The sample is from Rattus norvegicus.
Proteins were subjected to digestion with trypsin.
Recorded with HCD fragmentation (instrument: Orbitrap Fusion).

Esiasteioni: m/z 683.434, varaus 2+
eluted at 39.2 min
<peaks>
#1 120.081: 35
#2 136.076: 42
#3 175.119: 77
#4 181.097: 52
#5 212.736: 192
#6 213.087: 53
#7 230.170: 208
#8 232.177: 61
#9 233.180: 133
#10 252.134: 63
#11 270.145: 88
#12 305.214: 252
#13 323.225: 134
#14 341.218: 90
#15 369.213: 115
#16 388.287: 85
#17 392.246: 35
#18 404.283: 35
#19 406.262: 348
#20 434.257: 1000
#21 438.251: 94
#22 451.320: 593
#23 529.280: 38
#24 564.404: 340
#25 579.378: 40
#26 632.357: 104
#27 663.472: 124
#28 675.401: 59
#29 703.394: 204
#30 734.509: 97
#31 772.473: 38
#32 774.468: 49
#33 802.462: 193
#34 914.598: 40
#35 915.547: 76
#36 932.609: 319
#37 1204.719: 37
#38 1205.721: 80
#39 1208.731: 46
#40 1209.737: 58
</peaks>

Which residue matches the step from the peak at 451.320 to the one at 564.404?
Gap 113.084: leucine or isoleucine (L/I), residue mass 113.084.

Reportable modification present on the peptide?
Yes. Modification(s): a TMTpro tag on the N-terminus and a TMTpro tag on K7.

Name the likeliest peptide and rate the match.
(+304.21)-EPTAVLK(+304.21)
Chance of being right: 98%
Close rivals: -

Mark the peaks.
451.32 -> y1 +K(+304.21) | 564.40 -> y2 +L | 663.47 -> y3 +V | 734.51 -> y4 +A | 932.61 -> y6 +PT | 434.26 -> b1 +(+304.21)-E | 632.36 -> b3 +PT | 703.39 -> b4 +A | 802.46 -> b5 +V | 915.55 -> b6 +L | 914.60 -> y6-H2O | 406.26 -> a1 | 675.40 -> a4 | 774.47 -> a5 | 252.13 -> internal PTA-H2O | 270.15 -> internal PTA | 369.21 -> internal PTAV | 305.21 -> intact tag

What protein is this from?
HEAT repeat-containing protein 1 (Heatr1, M0R3U0), residues 1048 to 1054.